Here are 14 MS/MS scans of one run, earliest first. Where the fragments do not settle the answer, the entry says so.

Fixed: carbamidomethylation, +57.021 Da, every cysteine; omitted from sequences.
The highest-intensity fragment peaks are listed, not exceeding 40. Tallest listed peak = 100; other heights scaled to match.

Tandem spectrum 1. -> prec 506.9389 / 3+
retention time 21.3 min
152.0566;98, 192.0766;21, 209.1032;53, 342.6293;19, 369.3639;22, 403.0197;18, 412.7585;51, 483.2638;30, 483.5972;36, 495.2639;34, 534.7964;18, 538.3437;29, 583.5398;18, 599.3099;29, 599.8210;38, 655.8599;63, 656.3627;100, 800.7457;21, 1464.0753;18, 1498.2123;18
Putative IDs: {"AHLEEDTGKLIHR": "strong, 90%"}
Explained intensity: 47%
Peaks accounted for: 209.1032 b2 | 412.7585 y7^2 | 534.7964 y9^2 | 538.3437 y4 | 599.3099 y10^2 | 655.8599 y11^2 | 656.3627 y11^2 13C

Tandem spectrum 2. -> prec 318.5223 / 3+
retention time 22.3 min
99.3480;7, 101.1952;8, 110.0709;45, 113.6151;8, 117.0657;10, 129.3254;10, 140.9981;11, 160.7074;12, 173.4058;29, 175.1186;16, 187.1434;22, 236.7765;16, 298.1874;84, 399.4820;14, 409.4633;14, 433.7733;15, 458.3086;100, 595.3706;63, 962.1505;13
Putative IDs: {"SGTLHGLLR": "strong, 90%"}
Explained intensity: 64%
Peaks accounted for: 110.0709 imm H | 117.0657 a2 | 175.1186 y1 | 298.1874 y5^2 | 458.3086 y4 | 595.3706 y5

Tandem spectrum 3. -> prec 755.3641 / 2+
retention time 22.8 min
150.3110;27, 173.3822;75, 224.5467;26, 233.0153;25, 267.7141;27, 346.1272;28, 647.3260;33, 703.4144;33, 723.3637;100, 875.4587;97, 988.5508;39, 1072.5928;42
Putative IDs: {"SEGM(+15.99)TLGDTIADRK": "strong, 90%"}
Explained intensity: 55%
Peaks accounted for: 647.3260 y12^2 | 703.4144 y6 | 723.3637 parent-CH4SO^2 | 875.4587 y8 | 988.5508 y9

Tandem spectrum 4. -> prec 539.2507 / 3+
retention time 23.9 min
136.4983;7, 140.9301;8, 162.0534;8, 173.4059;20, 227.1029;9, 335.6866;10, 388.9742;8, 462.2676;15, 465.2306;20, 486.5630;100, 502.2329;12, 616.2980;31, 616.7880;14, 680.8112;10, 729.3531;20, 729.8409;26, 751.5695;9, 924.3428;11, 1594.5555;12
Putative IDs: {"SAPEDIDAM(+15.99)HASLSR": "strong, 90%"}
Explained intensity: 51%
Peaks accounted for: 335.6866 y6^2 | 462.2676 y4 | 486.5630 y13^3 | 502.2329 y9^2 | 616.2980 y11^2 | 680.8112 y12^2

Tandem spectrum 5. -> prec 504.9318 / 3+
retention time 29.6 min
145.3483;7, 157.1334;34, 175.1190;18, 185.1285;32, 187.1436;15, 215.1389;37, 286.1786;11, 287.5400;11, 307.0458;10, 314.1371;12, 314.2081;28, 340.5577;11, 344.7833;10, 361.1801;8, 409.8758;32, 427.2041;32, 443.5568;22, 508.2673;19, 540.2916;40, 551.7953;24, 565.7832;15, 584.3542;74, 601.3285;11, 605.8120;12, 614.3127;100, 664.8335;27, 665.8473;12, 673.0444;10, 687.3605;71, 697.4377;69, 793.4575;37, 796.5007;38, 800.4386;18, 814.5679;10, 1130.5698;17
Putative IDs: {"LATPDTNIFIHDR": "very strong, 99%"}
Explained intensity: 54%
Peaks accounted for: 157.1334 a2 | 175.1190 y1 | 185.1285 b2 | 286.1786 b3 | 314.1371 internal-TPD | 409.8758 y10^3 | 427.2041 y3 | 443.5568 y11^3 | 508.2673 y8^2 | 540.2916 y4 | 565.7832 y9^2 | 614.3127 y10^2 | 664.8335 y11^2 | 687.3605 y5 | 800.4386 y6 | 1130.5698 y9

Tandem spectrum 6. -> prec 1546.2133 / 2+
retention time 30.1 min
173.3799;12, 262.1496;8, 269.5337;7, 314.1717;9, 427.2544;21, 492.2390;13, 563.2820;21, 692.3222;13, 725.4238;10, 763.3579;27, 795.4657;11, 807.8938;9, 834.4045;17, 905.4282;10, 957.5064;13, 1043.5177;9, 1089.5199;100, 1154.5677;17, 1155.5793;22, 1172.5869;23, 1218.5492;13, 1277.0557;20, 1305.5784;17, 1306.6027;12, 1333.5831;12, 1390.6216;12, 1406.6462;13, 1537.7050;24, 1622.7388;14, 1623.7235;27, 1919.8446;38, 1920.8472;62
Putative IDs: {"LAELIGQSGSSEPAESETSEPSAAAEATESR": "very strong, 99%"}
Explained intensity: 79%
Peaks accounted for: 262.1496 y2 | 314.1717 b3 | 427.2544 b4 | 492.2390 y4 | 563.2820 y5 | 692.3222 y6 | 725.4238 b7 | 763.3579 y7 | 834.4045 y8 | 905.4282 y9 | 1043.5177 b11 | 1089.5199 y11 | 1154.5677 b12-H2O | 1155.5793 b12-H2O 13C | 1172.5869 b12 | 1218.5492 y12 | 1305.5784 y13 | 1406.6462 y14 | 1537.7050 parent-NH3^2 | 1622.7388 y16 | 1919.8446 y19 | 1920.8472 y19 13C

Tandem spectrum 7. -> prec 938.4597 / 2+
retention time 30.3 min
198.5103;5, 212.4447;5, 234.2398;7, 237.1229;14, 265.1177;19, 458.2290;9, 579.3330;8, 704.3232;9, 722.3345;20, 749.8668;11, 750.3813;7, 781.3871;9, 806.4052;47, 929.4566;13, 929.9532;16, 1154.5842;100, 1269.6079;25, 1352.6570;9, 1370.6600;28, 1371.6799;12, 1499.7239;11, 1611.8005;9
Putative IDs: {"TYLQTDPLYSDRFEK": "very strong, 99%"}
Explained intensity: 86%
Peaks accounted for: 237.1229 a2 | 265.1177 b2 | 579.3330 y4 | 704.3232 b6-H2O | 722.3345 b6 | 749.8668 y12^2 | 781.3871 y6 | 806.4052 y13^2 | 929.4566 parent-H2O^2 | 929.9532 parent-NH3^2 | 1154.5842 y9 | 1269.6079 y10 | 1352.6570 y11-H2O | 1370.6600 y11 | 1611.8005 y13

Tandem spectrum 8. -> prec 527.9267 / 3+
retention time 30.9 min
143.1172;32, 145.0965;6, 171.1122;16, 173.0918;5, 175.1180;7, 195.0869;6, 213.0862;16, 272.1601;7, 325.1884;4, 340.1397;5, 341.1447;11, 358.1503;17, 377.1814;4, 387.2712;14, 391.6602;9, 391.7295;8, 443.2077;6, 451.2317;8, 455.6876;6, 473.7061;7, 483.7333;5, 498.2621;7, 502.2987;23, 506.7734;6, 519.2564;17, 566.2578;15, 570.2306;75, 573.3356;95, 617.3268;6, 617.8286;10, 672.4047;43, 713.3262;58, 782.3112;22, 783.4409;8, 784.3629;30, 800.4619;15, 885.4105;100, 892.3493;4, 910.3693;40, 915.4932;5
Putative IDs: {"HGYPDPDQVADLVR": "very strong, 99%"}
Explained intensity: 56%
Peaks accounted for: 175.1180 y1 | 195.0869 b2 | 213.0862 internal-PD | 340.1397 b3-H2O | 341.1447 internal-PDQ | 358.1503 b3 | 387.2712 y3 | 391.6602 b7^2 | 391.7295 y7-H2O^2 | 455.6876 b8^2 | 498.2621 y9-NH3^2 | 502.2987 y4 | 506.7734 y9^2 | 570.2306 b5 | 573.3356 y5 | 672.4047 y6 | 782.3112 b7 | 783.4409 y7-NH3 | 800.4619 y7 | 910.3693 b8 | 915.4932 y8
Another precursor seems to contribute: AVTAFDFER (2+), giving 171.1122 b2 | 272.1601 b3 | 451.2317 y3 | 566.2578 y4 | 713.3262 y5 | 784.3629 y6 | 885.4105 y7

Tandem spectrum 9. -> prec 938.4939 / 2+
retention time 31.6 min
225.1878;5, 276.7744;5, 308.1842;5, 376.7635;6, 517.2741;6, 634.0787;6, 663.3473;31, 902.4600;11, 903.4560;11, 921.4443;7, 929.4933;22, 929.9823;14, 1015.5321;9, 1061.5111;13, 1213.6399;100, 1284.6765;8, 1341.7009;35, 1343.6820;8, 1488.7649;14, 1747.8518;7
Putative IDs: {"KGTTFGAPTLGEVELAER": "strong, 90%"}
Explained intensity: 83%
Peaks accounted for: 517.2741 b5-H2O | 663.3473 b7 | 902.4600 y8 | 903.4560 y8 13C | 929.4933 parent-H2O^2 | 929.9823 parent-NH3^2 | 1015.5321 y9 | 1213.6399 y11 | 1284.6765 y12 | 1341.7009 y13 | 1488.7649 y14 | 1747.8518 y17

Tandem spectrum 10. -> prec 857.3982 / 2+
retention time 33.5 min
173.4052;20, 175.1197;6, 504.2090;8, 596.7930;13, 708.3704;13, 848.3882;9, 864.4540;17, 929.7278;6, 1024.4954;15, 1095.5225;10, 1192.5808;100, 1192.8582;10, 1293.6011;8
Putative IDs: {"FGTDTPACGVSLGFER": "strong, 90%"}
Explained intensity: 85%
Peaks accounted for: 175.1197 y1 | 504.2090 b5-H2O | 596.7930 y11^2 | 708.3704 y6 | 848.3882 parent-H2O^2 | 864.4540 y8 | 1024.4954 y9 | 1095.5225 y10 | 1192.5808 y11 | 1293.6011 y12

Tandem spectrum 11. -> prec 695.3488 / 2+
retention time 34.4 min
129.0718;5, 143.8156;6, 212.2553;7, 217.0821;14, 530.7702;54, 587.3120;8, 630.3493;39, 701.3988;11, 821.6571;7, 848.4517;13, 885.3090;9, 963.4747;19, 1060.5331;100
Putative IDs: {"TDIPDFAPGDTLK": "strong, 90%"}
Explained intensity: 85%
Peaks accounted for: 217.0821 b2 | 530.7702 y10^2 | 587.3120 y11^2 | 630.3493 y6 | 848.4517 y8 | 963.4747 y9 | 1060.5331 y10

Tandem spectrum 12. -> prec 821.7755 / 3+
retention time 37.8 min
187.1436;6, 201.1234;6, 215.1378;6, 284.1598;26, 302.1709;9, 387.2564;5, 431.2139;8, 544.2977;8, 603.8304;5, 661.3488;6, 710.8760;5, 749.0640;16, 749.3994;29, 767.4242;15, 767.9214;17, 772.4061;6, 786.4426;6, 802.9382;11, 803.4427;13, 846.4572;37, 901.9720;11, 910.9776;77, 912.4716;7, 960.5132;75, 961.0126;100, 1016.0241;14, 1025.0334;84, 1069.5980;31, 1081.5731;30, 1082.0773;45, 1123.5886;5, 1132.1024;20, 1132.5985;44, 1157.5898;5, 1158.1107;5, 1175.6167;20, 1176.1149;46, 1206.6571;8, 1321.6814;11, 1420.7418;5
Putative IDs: {"ISTLEVESALVDHPSVAEAAVIGR": "very strong, 99%"}
Explained intensity: 93%
Peaks accounted for: 187.1436 internal-TL-CO | 201.1234 b2 | 215.1378 internal-TL | 284.1598 b3-H2O | 302.1709 b3 | 431.2139 internal-STLE | 544.2977 b5 | 603.8304 y12^2 | 661.3488 y13^2 | 710.8760 y14^2 | 767.4242 y15^2 | 767.9214 y15^2 13C | 772.4061 b7 | 786.4426 y8 | 802.9382 y16^2 | 803.4427 y16^2 13C | 846.4572 y17^2 | 901.9720 y18-H2O^2 | 910.9776 y18^2 | 912.4716 b9-H2O | 960.5132 y19^2 | 961.0126 y19^2 13C | 1016.0241 y20-H2O^2 | 1025.0334 y20^2 | 1069.5980 y11 | 1081.5731 y21^2 | 1082.0773 y21^2 13C | 1123.5886 y22-NH3^2 | 1132.1024 y22^2 | 1132.5985 y22^2 13C | 1175.6167 y23^2 | 1176.1149 y23^2 13C | 1206.6571 y12 | 1321.6814 y13 | 1420.7418 y14

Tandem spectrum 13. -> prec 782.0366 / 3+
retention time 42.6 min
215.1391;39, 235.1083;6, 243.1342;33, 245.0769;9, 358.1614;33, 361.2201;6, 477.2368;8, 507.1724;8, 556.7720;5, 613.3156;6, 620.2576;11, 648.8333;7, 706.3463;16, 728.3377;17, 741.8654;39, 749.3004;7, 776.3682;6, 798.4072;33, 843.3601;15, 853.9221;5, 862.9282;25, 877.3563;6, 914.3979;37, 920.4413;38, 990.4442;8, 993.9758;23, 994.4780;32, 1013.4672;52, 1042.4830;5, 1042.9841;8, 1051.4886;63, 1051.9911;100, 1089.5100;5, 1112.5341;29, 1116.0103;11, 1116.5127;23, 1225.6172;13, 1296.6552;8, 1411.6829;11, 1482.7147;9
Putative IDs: {"LEDFDELADALVVADHDDSVR": "very strong, 99%"}
Explained intensity: 96%
Peaks accounted for: 215.1391 a2 | 243.1342 b2 | 245.0769 internal-ED | 358.1614 b3 | 361.2201 y3 | 507.1724 internal-EDFD | 556.7720 y10^2 | 613.3156 y11^2 | 620.2576 b5 | 648.8333 y12^2 | 706.3463 y13^2 | 728.3377 y6 | 741.8654 y14^2 | 749.3004 b6 | 776.3682 parent-NH3^3 | 798.4072 y15^2 | 843.3601 y7 | 853.9221 y16-H2O^2 | 862.9282 y16^2 | 914.3979 y8 | 920.4413 y17^2 | 993.9758 y18^2 | 994.4780 y18^2 13C | 1013.4672 y9 | 1042.4830 y19-H2O^2 | 1042.9841 y19-NH3^2 | 1051.4886 y19^2 | 1051.9911 y19^2 13C | 1112.5341 y10 | 1116.0103 y20^2 | 1116.5127 y20^2 13C | 1225.6172 y11 | 1296.6552 y12 | 1411.6829 y13 | 1482.7147 y14

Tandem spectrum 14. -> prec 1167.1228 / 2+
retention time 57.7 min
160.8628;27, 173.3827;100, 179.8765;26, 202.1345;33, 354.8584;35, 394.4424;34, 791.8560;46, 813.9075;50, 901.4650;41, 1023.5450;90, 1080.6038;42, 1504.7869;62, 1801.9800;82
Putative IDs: {"SSLPFPSLELETLANLFVEAR": "weak, 60%"}
Peaks accounted for: 1023.5450 y18^2 | 1504.7869 y13 | 1801.9800 y16

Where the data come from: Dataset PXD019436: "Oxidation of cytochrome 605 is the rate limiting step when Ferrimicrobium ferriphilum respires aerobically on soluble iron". The biological source of the sample is Ferrimicrobium acidiphilum DSM 19497. Digest: trypsin. Instrument: Orbitrap Fusion (fragmentation by HCD).